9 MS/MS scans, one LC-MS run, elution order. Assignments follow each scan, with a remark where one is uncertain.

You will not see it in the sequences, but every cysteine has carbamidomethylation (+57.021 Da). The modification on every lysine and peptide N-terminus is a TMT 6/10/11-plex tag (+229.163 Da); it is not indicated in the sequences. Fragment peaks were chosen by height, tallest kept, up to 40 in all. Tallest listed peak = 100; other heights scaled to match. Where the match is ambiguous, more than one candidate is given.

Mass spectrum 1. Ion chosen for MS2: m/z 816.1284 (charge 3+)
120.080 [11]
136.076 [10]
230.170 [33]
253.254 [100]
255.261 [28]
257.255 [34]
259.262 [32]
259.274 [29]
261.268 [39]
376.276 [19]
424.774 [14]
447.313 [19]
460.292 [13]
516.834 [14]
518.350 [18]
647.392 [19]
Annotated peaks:
120.080 → imm(F)
136.076 → imm(Y)
230.170 → cleaved tag
376.276 → y1
424.774 → b3^2
447.313 → y2
460.292 → b4^2
516.834 → b5^2
518.350 → y3
647.392 → y4
Candidate peptides: {"KFNALFQSGNYAEAAK": "90%"}
Elemental formula: C104[13C]12H179N24[15N]3O30
Error: +0.4 ppm
Backbone bonds with an ion: 7 of 15
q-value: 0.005
Residues whose order the peaks leave open: K1-N3, F6-A12

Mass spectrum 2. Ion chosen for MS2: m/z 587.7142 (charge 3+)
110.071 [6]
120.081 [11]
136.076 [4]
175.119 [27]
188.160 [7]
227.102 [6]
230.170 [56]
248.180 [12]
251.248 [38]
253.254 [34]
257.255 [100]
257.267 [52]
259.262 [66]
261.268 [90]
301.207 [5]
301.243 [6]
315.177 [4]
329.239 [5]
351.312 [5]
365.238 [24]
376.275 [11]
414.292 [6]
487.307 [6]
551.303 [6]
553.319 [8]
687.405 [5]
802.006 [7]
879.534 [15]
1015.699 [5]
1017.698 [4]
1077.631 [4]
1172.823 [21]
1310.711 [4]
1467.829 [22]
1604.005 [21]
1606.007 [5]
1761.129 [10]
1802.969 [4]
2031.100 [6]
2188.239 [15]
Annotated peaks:
230.170 → cleaved tag
301.207 → b1
376.275 → y1
414.292 → b2
687.405 → b4
1761.129 → precursor
Candidate peptides: {"ALLCIIDKK": "90%"}
Elemental formula: C72[13C]12H148N15[15N]3O19S
Error: +0.3 ppm
Backbone bonds with an ion: 4 of 8
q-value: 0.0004
Residues whose order the peaks leave open: L3-C4, I5-K8

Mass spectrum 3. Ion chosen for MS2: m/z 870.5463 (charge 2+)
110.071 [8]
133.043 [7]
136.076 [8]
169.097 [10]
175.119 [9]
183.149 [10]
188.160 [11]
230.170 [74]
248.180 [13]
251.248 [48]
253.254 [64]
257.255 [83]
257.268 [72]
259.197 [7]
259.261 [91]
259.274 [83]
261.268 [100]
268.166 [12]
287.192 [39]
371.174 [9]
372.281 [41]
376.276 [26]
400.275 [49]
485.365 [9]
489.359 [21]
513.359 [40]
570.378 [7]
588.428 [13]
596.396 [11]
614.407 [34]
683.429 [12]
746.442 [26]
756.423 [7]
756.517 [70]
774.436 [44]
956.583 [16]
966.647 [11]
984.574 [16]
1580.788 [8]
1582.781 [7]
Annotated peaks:
133.043 → imm(C(cam))
230.170 → cleaved tag
259.197 → a1
268.166 → internal PAV
287.192 → b1
371.174 → internal CPI
372.281 → a2
376.276 → y1
400.275 → b2
485.365 → a3
489.359 → y2
513.359 → b3
588.428 → y3
596.396 → b4-H2O
614.407 → b4
746.442 → a5
756.423 → b5-H2O
756.517 → y5
774.436 → b5
956.583 → a7
966.647 → y7
984.574 → b7
Candidate peptides: {"GILTCPIPAVLK": "99%"}
Elemental formula: C75[13C]8H144N16[15N]2O19S
Error: -0.3 ppm
Backbone bonds with an ion: 9 of 11
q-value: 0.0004
Residues whose order the peaks leave open: P6-I7, P8-A9

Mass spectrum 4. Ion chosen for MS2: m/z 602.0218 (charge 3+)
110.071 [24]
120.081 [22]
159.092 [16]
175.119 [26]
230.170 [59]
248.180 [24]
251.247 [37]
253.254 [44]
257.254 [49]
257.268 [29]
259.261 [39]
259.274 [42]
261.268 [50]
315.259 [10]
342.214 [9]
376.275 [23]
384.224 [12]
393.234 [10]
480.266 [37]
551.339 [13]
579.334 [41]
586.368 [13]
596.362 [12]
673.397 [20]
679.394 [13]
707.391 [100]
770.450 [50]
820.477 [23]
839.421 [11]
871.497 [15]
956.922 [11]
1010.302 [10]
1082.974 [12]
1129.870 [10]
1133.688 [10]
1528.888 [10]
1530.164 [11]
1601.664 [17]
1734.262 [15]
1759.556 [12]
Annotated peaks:
175.119 → y1
230.170 → cleaved tag
342.214 → y3-NH3
393.234 → b1
480.266 → b2
551.339 → a3
579.334 → b3
586.368 → y5
673.397 → y6
679.394 → a4
707.391 → b4
770.450 → y7
820.477 → b5
871.497 → y8
Candidate peptides: {"YSVQLLTPSNLLAR": "99%"}
Elemental formula: C79[13C]4H139N20[15N]O23
Error: -1.2 ppm
Backbone bonds with an ion: 10 of 13
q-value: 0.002
Residues whose order the peaks leave open: N10-A13

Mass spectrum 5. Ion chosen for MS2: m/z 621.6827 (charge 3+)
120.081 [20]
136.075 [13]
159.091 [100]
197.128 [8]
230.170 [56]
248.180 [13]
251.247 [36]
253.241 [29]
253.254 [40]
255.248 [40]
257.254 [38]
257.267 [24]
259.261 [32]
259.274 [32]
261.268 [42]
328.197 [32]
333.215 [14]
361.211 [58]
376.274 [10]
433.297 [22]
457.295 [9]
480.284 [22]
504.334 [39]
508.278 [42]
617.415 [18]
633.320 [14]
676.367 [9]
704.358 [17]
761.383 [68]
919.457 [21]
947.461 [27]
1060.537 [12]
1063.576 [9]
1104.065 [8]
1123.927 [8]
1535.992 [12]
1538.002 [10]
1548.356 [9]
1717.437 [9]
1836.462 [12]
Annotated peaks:
159.091 → imm(W)
230.170 → cleaved tag
376.274 → y1
433.297 → y2
504.334 → y3
617.415 → y4
633.320 → b4
676.367 → a5
704.358 → b5
761.383 → b6
947.461 → b7
1060.537 → b8
Candidate peptides: {"TCAAAGWIWIAGK": "99%"}
Elemental formula: C81[13C]8H137N19[15N]2O20S
Error: -0.8 ppm
Backbone bonds with an ion: 9 of 12
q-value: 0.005
Residues whose order the peaks leave open: T1-A4

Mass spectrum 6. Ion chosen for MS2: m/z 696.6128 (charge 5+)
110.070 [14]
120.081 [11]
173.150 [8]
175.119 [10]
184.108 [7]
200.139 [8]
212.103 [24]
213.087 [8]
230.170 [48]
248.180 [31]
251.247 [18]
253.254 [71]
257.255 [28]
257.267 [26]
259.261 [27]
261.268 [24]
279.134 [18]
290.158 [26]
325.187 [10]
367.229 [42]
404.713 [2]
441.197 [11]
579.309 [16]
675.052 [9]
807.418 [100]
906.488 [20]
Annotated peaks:
110.070 → imm(H)
175.119 → y1
230.170 → cleaved tag
290.158 → b3^2
325.187 → internal PNL
367.229 → b1
441.197 → internal PDID
579.309 → b3
807.418 → b5
906.488 → b6
Candidate peptides: {"HPDIDVPNLQVIKALTSLKSQGYVR": "60%"}

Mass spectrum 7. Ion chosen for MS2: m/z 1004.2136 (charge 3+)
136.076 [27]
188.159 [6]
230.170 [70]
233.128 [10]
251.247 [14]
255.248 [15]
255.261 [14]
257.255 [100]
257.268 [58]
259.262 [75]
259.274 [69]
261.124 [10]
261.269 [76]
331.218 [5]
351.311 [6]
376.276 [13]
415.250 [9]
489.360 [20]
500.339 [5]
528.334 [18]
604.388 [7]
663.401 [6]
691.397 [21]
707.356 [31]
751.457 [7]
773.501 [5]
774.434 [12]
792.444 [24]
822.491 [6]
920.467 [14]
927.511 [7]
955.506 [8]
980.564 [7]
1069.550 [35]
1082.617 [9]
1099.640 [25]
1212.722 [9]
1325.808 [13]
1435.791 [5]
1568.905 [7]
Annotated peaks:
230.170 → cleaved tag
331.218 → b1
376.276 → y1
489.360 → y2
604.388 → y3
707.356 → b4
751.457 → y4
822.491 → y5
920.467 → b6
980.564 → y7
Candidate peptides: {"TNFDVNWKPDNQISAAFDLK": "90%"}
Elemental formula: C129[13C]12H215N30[15N]3O39
Error: +0.7 ppm
Backbone bonds with an ion: 9 of 19
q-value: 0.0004
Residues whose order the peaks leave open: N2-D4, V5-N6, W7-I13, S14-A15
Another precursor seems to contribute: GQLYTYNPYIEIIIPNKENIR (3+, m/z 1003.90): b2 415.250, b3 528.334, b4 691.397, b5 792.444, b6 955.506, b7 1069.550, y7 1099.640, y8 1212.722, y9 1325.808

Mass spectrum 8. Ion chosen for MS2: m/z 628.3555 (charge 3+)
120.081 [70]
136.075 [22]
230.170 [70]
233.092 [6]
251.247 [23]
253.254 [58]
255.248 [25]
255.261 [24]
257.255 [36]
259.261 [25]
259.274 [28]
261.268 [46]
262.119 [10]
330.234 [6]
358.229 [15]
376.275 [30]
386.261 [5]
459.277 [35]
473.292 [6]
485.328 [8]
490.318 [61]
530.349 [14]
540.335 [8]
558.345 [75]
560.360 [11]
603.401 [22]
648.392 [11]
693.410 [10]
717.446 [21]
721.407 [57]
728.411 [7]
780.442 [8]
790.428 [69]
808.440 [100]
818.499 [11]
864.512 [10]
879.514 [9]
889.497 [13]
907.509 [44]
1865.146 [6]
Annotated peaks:
136.075 → imm(Y)
230.170 → cleaved tag
376.275 → y1
485.328 → b3
560.360 → y3
648.392 → b4
818.499 → b6
Candidate peptides: {"IAAYLGLMTCPSK": "90%"}
Elemental formula: C79[13C]8H145N17[15N]2O22S2
Error: -0.8 ppm
Backbone bonds with an ion: 5 of 12
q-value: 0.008
Residues whose order the peaks leave open: I1-A3, L5-G6, L7-C10, P11-S12
Another precursor seems to contribute: QTVYSVLFNLNK (3+, m/z 628.70): b2 459.277, y2 490.318, b3 558.345, y3 603.401, y4 717.446, b4 721.407, b5 808.440, y5 864.512, b6 907.509

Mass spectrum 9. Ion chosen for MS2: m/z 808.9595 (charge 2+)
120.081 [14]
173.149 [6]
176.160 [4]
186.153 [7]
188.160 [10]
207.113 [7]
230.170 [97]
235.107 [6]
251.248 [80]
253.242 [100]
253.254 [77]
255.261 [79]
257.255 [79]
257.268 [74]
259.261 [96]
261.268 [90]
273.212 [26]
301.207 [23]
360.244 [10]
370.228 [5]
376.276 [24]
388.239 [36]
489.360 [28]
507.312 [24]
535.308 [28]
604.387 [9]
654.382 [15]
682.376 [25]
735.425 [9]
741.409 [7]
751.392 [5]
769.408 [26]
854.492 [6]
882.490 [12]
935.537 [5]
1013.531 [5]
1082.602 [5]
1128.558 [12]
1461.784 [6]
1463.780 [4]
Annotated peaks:
120.081 → imm(F)
230.170 → cleaved tag
273.212 → a1
301.207 → b1
360.244 → a2
370.228 → b2-H2O
376.276 → y1
388.239 → b2
489.360 → y2
507.312 → a3
535.308 → b3
604.387 → y3
654.382 → a4
682.376 → b4
735.425 → y4
741.409 → a5
751.392 → b5-H2O
769.408 → b5
854.492 → a6
882.490 → b6
935.537 → y6
1013.531 → b7
1082.602 → y7
1128.558 → b8
Candidate peptides: {"ASFFSLMDLK": "99%"}
Elemental formula: C70[13C]8H123N13[15N]2O19S
Error: -0.3 ppm
Backbone bonds with an ion: 9 of 9
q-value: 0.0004
Residues whose order the peaks leave open: none

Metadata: The sample derives from Mytilus galloprovincialis. Experimental condition: material: oocytes; multiplexed conditions: seawater control, DMSO 1.5 M, ethylene glycol 1.5 M, each cryoprotectant with flash freezing or monitored slow freezing; fraction: 8. Peptides were generated by digestion with trypsin. MS/MS acquired on LTQ Orbitrap Elite.